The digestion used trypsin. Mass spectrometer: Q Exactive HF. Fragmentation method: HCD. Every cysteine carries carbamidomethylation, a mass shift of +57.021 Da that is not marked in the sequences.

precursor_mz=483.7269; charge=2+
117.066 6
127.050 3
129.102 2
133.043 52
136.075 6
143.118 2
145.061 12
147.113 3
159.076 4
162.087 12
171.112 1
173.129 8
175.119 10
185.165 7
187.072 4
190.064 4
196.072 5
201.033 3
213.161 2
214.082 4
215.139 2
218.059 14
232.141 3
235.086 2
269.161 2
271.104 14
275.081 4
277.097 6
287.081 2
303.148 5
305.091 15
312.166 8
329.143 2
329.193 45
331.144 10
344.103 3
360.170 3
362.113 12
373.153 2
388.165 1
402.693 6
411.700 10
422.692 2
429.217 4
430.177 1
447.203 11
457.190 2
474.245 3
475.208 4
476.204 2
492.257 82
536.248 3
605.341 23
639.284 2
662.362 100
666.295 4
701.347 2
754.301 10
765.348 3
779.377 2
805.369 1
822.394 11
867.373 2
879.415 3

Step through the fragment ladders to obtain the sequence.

The neutral mass is 965.439 Da for the 2+ precursor at m/z 483.7269.

y ladder, read from the C-terminal end, beginning with water plus a proton (19.018):
y1 175.119: +156.101 = R
y2 232.141: +57.022 = G
y3 329.193: +97.052 = P
y4 492.257: +163.064 = Y
y5 605.341: +113.084 = L/I
y6 662.362: +57.021 = G
y7 822.394: +160.032 = C(+57.02)
y8 879.415: +57.021 = G
Last y -> MH+ (whole peptide): 87.03 = S

b fragments, read from the N-terminus, starting with one proton (1.007):
b2 145.061: +144.054 = a gap (could be G + S, in either order)
b3 305.091: +160.030 = C(+57.02)
b4 362.113: +57.022 = G

Matched to SGCGIYPGR, 965.439 Da calc. The mass differences alone cannot distinguish L from I.

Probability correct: 99%
Labelled peaks: y6 662.362, y4 492.257, immonium C(cam) 133.043, y3 329.193, y5 605.341, b3 305.091, internal-GC 218.059, b2 145.061, b4 362.113, y7 822.394, internal-CGI 331.144, y7^2+ 411.700, y1 175.119, y3-NH3 312.166, a3 277.097, a2 117.066, immonium Y 136.075, internal-GCG 275.081, internal-GC-CO 190.064, y2 232.141, b4-H2O 344.103, b2-H2O 127.050, y8 879.415, y4-H2O 474.245, b5-H2O 457.190, internal-GI-CO 143.118, b3-H2O 287.081, internal-GI 171.112, y7-NH3 805.369, internal-GCGI 388.165